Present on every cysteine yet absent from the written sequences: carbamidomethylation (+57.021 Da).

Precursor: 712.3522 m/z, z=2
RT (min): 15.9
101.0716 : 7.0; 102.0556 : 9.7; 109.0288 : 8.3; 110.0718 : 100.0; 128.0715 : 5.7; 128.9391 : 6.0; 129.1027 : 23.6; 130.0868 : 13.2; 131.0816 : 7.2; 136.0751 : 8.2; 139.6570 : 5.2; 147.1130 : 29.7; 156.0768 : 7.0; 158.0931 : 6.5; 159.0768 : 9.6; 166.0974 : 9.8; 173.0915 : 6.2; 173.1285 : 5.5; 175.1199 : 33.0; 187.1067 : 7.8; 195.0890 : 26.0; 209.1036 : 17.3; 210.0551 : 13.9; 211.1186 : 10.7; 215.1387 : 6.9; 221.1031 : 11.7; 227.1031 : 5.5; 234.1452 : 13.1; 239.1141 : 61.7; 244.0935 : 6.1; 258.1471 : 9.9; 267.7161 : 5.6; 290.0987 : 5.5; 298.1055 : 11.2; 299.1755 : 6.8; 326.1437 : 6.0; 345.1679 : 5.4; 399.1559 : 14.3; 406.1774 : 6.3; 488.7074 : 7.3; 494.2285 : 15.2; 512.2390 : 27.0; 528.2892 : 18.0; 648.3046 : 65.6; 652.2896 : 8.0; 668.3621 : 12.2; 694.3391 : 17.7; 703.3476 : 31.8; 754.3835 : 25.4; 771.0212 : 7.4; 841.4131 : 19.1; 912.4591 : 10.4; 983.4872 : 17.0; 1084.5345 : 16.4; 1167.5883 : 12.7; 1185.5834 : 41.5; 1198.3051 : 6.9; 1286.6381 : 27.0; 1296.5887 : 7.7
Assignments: 110.0718 = H immonium, 239.1141 = b2, 1185.5834 = y12, 175.1199 = y1, 703.3476 = precursor-H2O 2+, 512.2390 = b5, 1286.6381 = y13, 754.3835 = y7, 841.4131 = y8, 528.2892 = y5, 983.4872 = y10, 1084.5345 = y11, 494.2285 = b5-H2O, 1167.5883 = y12-H2O, 221.1031 = b2-H2O, 211.1186 = a2, 912.4591 = y9, 102.0556 = E immonium, 159.0768 = internal AS, 131.0816 = internal AS-CO, 101.0716 = Q immonium, 158.0931 = y1-NH3, 173.0915 = internal TA, 227.1031 = internal PE
Possible peptides: {"HTTTAASPEPAGQR": "very high"}
Mass error: +3.3 ppm
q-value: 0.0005
Protein: Calcium-transporting ATPase (mca-3, O76832)
Residues: 1120-1133

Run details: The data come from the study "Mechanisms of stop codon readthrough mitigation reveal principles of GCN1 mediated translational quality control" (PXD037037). Organisms in this study: Caenorhabditis elegans and Homo sapiens. Digestion was done with trypsin. Mass spectrometer: Q Exactive HF. Fragmentation method: HCD.